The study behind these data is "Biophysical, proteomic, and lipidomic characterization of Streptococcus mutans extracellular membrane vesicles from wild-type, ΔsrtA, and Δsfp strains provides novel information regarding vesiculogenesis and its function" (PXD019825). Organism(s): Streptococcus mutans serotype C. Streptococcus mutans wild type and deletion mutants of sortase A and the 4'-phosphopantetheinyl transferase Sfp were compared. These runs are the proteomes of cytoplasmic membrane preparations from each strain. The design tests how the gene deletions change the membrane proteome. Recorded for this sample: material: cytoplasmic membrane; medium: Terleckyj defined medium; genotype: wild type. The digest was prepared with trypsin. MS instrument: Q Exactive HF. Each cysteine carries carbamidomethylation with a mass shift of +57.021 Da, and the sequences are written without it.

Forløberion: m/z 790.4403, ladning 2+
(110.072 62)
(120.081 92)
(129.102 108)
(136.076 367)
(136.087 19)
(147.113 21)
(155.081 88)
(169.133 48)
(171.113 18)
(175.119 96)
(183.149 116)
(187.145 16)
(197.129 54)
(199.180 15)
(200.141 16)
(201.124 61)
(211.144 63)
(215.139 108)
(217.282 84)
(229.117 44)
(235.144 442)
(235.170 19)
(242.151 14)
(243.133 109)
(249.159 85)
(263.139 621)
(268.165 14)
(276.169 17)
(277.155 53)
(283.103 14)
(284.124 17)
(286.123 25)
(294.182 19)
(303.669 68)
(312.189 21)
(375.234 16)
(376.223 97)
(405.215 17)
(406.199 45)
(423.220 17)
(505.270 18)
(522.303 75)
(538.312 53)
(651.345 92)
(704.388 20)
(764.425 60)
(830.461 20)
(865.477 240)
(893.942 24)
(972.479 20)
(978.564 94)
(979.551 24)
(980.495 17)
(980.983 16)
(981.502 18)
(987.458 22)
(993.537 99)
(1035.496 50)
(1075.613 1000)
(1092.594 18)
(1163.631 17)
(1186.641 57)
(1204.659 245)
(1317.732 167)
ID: VYIEPITIEFVTR
Confidence: 0.99
PTMs: none
Chemical formula: C75H118N16O21
Calculated monoisotopic mass: 1578.8657 Da
Bond coverage: 11 of 12
From protein: Carbamoyl phosphate synthase large chain (carB, Q8DUP3)
Position in protein: 64-76
Fragment assignments:
120.08,imm. F
136.08,imm. Y
175.12,y(1)
183.15,internal PI-CO
187.15,internal IT-CO
197.13,internal IT-H2O
201.12,internal VT
211.14,internal PI
215.14,internal IT
235.14,a(2)
243.13,internal IE
249.16,internal YI-CO
263.14,b(2)
276.17,y(2)
277.16,internal YI
294.18,internal PIT-H2O
312.19,internal PIT
375.23,y(3)
376.22,b(3)
406.20,internal YIE
505.27,b(4)
522.30,y(4)
538.31,y(9)++
651.35,y(5)
764.43,y(6)
865.48,y(7)
978.56,y(8)
1075.61,y(9)
1186.64,y(10)-H2O
1204.66,y(10)
1317.73,y(11)